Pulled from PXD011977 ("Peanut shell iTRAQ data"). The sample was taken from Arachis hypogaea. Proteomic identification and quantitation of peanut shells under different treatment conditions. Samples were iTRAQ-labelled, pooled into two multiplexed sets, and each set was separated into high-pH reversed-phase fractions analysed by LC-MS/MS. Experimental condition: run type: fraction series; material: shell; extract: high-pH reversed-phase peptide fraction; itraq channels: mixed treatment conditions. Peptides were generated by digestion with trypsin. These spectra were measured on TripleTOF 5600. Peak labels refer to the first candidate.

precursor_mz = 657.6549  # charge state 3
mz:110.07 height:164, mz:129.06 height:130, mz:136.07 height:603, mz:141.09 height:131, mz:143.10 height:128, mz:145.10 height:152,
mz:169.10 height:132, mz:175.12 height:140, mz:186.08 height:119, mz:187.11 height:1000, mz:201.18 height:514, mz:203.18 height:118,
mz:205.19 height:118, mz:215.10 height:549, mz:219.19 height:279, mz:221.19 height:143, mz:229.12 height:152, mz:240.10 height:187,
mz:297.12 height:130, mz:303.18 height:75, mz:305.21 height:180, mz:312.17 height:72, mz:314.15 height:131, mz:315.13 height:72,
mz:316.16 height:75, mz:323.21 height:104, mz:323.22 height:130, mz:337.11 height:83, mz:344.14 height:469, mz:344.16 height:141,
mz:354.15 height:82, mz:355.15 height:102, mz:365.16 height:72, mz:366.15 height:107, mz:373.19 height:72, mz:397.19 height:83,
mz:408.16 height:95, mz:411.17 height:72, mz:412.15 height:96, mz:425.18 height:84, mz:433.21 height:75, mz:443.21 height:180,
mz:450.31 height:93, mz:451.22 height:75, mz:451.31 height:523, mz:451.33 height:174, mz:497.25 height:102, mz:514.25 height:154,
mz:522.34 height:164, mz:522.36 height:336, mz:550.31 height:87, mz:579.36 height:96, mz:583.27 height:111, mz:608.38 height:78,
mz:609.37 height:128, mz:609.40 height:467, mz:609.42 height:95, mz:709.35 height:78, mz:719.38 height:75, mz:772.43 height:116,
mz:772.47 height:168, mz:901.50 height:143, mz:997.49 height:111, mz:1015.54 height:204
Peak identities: 451.31 is y1 +K[iTRAQ8plex], 522.36 is y2 +A, 609.40 is y3 +S, 772.47 is y4 +Y, 901.50 is y5 +E, 1015.54 is y7 +GG, 215.10 is b2 +DV, 344.14 is b3 +E, 443.21 is b4 +V, 514.25 is b5 +A, 187.11 is a2, 314.15 is int(QGQ), 315.13 is int(EQG), 136.07 is imm Y
Leading candidate: DVEVAEQGQGGEYSAK[iTRAQ8plex]
Conf.: very high
Chemical formula: C76[13C]7H131N22[15N]O32 | Mass error: -5.4 ppm | Stretches of unproven order: D1-V2, E6-Q9